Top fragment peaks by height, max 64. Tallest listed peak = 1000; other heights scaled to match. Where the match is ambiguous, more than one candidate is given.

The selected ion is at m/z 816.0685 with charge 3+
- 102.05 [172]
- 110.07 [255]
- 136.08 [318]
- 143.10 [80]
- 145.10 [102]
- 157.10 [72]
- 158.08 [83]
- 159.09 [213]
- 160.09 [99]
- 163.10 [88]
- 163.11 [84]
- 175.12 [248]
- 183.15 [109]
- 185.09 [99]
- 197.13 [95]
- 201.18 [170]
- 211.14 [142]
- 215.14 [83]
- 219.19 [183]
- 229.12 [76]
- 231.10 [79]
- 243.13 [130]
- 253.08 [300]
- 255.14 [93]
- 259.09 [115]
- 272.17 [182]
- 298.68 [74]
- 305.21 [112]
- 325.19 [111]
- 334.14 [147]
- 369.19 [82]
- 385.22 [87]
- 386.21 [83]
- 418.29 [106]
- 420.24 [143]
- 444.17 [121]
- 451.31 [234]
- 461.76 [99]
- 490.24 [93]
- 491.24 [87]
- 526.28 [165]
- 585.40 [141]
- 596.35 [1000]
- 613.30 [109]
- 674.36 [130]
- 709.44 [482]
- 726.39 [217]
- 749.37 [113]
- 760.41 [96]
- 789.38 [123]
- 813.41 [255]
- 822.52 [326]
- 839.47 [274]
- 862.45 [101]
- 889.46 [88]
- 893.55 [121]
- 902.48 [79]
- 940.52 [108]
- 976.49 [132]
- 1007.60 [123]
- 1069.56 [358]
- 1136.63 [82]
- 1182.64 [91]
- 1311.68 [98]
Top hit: [iTRAQ8plex]-DGQSGINYEEFLDALRPSM 90%
Modified residues: an iTRAQ 8-plex tag on the N-terminus
Explained intensity: 15%
Protein match: Crustacean calcium-binding protein 23 (C7M84_003730, A0A3R7QTG8)
Protein positions: 298-316
Taxon: Penaeus vannamei
Termini: one end was not made by the enzyme
Residues whose order the peaks leave open: G2-G5, Y8-F11, A14-L15, P17-M19
Peak assignments: 102.05 imm E; 136.08 imm Y; 334.14 y3; 420.24 b1; 490.24 y4; 674.36 y6; 749.37 b5; 789.38 y7; 862.45 b6; 902.48 y8; 976.49 b7

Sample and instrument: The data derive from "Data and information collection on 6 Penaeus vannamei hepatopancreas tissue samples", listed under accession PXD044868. Sample species: Penaeus vannamei. Experimental condition: material: hepatopancreas; treatment: white spot syndrome virus infection; time: 12 h post infection. The peptides come from proteins digested with trypsin. MS used: Q Exactive HF.